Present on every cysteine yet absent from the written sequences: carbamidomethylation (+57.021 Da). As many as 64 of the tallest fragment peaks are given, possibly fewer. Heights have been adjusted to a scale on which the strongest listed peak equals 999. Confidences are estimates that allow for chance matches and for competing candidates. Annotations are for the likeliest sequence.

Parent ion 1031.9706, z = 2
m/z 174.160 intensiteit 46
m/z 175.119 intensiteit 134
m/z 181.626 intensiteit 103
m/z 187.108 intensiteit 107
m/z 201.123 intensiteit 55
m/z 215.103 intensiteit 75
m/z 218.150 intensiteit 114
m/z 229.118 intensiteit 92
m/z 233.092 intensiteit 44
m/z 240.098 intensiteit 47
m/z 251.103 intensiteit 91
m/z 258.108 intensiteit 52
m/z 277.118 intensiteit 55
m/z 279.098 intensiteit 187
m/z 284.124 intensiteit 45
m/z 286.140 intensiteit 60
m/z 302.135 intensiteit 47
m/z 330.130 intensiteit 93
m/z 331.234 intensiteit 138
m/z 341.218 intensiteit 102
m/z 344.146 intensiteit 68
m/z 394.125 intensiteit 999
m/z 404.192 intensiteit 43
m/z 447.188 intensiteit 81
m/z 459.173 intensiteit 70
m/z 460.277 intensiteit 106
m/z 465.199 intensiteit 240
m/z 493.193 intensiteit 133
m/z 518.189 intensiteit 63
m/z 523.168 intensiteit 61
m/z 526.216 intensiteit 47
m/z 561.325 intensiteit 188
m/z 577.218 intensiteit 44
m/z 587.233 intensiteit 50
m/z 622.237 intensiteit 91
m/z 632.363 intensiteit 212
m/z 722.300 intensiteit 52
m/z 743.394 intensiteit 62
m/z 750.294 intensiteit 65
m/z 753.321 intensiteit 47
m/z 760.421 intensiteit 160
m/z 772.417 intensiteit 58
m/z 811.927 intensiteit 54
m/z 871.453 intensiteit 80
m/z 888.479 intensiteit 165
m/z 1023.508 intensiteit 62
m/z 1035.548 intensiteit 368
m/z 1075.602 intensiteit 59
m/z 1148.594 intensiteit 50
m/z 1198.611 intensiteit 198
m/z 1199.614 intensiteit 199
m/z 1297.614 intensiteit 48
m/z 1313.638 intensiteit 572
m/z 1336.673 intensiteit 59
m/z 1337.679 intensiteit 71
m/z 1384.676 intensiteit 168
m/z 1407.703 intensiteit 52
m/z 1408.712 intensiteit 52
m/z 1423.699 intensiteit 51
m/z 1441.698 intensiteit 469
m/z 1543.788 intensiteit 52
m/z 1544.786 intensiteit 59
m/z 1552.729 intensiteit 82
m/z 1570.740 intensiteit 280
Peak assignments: 187.108 int(DV-CO), 201.123 y2-NH3+, 215.103 int(DV), 218.150 y2+, 229.118 int(VE), 240.098 int(EGA-H2O), 251.103 a2+, 258.108 int(EGA), 279.098 b2+, 284.124 int(ATE-H2O), 286.140 int(VEG), 302.135 int(ATE), 330.130 int(DDV), 331.234 y3+, 344.146 int(DVE), 394.125 b3+, 404.192 int(FQQ), 459.173 int(DDVE), 460.277 y4+, 465.199 a4+, 493.193 b4+, 561.325 y5+, 622.237 b5+, 632.363 y6+, 722.300 a7+, 743.394 y7-NH3+, 750.294 b7+, 760.421 y7+, 871.453 y8-NH3+, 888.479 y8+, 1035.548 y9+, 1198.611 y10+, 1199.614 y10+ isotope, 1313.638 y11+, 1384.676 y12+, 1423.699 y13-H2O+, 1441.698 y13+, 1552.729 y14-H2O+, 1570.740 y14+
Candidate: YDDVEGAN(deam)YFQQATELAK (98%)
Formula: C91H131N21O34
Precursor error: +4.8 ppm
Matched intensity: 80%
Cleavages seen: 15 of 17
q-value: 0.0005
Protein's organism: Cricetulus griseus
Order taken from the database: Y1-D2, A17-K18

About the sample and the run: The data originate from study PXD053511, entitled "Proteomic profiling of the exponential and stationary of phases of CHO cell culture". Sample source (organism): Cricetulus griseus. A non-antibody-producing CHO-K1GS cell line was grown in shake flasks to compare the proteome of exponential and stationary growth phases. Cells were harvested at 96 h (exponential, n = 4 flasks) and at 168 h (stationary, n = 4 flasks) after seeding. Conditions of this sample: strain: CHO-K1GS (non-antibody producing); material: cell pellet; medium: CD FortiCHO with 4 mM L-glutamine; treatment: cycloheximide before harvest; dose: 100 µg/ml for 5 min; time: 96 h (exponential phase). The digesting enzyme was trypsin. Acquisition: HCD on Orbitrap Eclipse.